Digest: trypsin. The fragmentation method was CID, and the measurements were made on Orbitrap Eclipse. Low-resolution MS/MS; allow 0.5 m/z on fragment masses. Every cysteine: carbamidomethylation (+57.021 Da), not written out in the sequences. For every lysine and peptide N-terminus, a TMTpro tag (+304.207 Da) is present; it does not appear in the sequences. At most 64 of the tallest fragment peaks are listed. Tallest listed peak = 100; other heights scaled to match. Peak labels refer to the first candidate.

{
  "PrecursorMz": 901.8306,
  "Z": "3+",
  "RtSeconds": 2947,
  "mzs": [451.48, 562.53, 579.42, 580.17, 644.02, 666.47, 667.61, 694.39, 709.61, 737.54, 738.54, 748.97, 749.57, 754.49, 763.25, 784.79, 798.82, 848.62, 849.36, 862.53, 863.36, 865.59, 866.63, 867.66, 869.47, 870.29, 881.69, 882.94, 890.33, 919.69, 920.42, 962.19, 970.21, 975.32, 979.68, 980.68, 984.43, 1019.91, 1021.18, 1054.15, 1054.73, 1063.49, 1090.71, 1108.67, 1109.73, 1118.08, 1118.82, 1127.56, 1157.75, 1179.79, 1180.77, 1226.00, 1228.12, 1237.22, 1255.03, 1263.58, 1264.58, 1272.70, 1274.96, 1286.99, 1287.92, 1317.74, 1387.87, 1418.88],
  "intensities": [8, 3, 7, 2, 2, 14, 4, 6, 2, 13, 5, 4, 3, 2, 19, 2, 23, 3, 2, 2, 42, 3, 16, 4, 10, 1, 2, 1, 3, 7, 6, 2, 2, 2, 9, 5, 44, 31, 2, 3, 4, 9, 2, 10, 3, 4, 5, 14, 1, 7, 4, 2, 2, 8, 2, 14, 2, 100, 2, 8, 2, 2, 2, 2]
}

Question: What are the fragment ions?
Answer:
451.48	y1
666.47	y3
737.54	y4
866.63	y5
979.68	y6
1108.67	y7
1179.79	y8
865.59	b2
1157.75	b4
1286.99	b5
1387.87	b6
694.39	b6++
763.25	b7++
798.82	b8++
863.36	b9++
919.69	b10++
984.43	b11++
1019.91	b12++
1063.49	b13++
562.53	y2-NH3
1054.15	b13-H2O++
667.61	y3 M+1
738.54	y4 M+1
867.66	y5 M+1
980.68	y6 M+1
1109.73	y7 M+1
1180.77	y8 M+1
1287.92	b5 M+1

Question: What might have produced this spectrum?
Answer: QKYEETHAELEASQK (prob. 99%)

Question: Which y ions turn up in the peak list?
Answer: y1, y3, y4, y5, y6, y7 and y8.

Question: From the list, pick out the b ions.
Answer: b2, b4, b5, b6, b7, b8, b9, b10, b11, b12 and b13.